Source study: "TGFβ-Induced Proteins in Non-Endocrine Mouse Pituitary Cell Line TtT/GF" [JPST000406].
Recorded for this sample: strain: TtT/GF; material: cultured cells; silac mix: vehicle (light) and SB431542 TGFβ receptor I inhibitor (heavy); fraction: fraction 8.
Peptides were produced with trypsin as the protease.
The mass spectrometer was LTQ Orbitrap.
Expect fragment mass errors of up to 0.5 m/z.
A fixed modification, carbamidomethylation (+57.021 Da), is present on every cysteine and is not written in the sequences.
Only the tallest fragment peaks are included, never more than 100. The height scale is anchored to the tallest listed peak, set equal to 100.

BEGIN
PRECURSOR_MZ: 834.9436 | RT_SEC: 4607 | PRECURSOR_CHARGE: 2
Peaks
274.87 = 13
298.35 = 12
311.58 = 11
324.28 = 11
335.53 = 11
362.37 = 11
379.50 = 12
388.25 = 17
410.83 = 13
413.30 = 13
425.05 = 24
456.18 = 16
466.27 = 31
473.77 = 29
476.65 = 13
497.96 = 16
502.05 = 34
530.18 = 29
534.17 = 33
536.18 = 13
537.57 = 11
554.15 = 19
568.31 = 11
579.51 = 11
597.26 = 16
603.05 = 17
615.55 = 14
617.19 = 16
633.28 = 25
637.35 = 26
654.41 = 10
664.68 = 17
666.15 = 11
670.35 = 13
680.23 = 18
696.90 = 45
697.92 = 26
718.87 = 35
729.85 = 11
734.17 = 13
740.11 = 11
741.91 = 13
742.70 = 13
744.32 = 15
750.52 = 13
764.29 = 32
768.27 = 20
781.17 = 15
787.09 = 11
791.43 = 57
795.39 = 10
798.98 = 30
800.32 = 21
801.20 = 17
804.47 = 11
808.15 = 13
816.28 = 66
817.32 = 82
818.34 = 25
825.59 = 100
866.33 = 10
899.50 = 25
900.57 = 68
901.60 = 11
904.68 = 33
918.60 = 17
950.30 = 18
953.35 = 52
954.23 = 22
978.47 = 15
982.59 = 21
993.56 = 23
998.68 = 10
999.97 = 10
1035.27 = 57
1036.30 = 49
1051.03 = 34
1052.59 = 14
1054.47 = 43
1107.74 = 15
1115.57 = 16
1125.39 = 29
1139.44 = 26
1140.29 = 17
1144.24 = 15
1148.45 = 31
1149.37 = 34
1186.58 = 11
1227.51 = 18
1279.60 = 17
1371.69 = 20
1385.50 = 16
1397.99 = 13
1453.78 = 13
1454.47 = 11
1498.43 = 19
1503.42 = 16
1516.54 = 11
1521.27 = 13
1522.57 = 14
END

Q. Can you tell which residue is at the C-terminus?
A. Lysine (K).

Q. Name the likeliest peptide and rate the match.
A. LALDMATNAACASLLK(+6)
Chance of being right: 99%

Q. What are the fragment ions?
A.
y4	466.27
b6-H2O	597.26
y6-NH3	680.23
y14++	742.70
y7	768.27
parent-H2O++	825.59
y9	953.35
y10	1054.47
y11	1125.39
y13	1371.69
b14-H2O	1385.50
b15	1516.54

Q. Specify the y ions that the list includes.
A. y4, y7, y9, y10, y11, y13 and y14.

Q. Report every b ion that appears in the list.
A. b15.

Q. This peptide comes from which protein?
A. Osteoclast-stimulating factor 1 (Ostf1, Q62422), residues 175 to 190.